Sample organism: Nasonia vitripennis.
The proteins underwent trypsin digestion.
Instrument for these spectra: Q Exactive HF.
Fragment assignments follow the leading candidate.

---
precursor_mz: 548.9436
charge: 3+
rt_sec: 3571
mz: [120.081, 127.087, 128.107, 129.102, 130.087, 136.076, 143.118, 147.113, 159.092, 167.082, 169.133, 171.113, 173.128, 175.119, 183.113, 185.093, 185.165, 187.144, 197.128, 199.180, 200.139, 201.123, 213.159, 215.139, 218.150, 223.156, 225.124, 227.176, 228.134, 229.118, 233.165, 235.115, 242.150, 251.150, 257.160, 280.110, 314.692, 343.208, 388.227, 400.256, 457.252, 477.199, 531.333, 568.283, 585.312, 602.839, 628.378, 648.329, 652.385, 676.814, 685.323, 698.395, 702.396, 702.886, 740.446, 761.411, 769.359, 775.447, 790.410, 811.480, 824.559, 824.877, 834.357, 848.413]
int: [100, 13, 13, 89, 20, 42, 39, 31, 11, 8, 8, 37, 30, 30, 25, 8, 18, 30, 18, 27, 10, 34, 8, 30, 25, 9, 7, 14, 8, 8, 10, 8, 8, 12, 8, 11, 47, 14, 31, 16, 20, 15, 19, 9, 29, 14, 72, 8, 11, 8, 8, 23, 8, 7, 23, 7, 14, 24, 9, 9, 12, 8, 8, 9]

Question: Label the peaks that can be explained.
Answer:
136.076	immonium Y
201.123	a2
175.119	y1
585.312	y5
698.395	y6
457.252	y4
343.208	y3
811.480	y7
568.283	y5-NH3
834.357	b7
229.118	b2

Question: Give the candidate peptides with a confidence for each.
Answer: EVEPSYEILQNPAR [99%]

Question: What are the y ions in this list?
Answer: y1, y3, y4, y5, y6 and y7.

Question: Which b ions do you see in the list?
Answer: b2 and b7.